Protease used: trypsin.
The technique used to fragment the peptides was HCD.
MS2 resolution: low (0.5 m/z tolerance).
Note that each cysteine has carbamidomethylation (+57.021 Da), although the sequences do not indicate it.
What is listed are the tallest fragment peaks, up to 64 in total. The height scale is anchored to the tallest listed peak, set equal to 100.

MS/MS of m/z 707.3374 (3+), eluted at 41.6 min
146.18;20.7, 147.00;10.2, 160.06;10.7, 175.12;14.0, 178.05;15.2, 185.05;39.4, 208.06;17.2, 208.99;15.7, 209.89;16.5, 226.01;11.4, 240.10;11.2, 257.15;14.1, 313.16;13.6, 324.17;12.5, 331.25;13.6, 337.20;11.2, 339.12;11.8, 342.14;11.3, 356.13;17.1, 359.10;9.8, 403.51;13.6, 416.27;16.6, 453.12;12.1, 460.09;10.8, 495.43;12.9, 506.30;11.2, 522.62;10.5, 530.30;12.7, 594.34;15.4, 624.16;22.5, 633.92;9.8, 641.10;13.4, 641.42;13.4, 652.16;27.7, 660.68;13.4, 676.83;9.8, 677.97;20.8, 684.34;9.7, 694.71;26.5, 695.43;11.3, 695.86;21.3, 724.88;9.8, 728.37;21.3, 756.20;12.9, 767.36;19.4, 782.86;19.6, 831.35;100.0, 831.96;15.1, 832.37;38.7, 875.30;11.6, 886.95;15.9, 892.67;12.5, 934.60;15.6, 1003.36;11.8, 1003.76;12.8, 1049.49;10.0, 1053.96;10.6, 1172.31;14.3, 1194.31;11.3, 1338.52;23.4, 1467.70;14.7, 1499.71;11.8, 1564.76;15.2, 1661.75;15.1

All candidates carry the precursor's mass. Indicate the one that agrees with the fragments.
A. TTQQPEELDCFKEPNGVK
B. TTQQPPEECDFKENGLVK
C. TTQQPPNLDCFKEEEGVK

Option B: TTQQPPEECDFKENGLVK. Matches (b and y ions) = 8 for A, 14 for B and 9 for C.

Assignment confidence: 0.99
Annotation: 831.35 y14++, 185.05 b2-H2O, 1338.52 y11, 782.86 y13++, 416.27 y4, 934.60 y8, 1564.76 y13, 1661.75 y14, 1467.70 y12, 175.12 a2, 313.16 b3-H2O, 331.25 b3, 641.42 y6-H2O, 530.30 y5, 1049.49 y9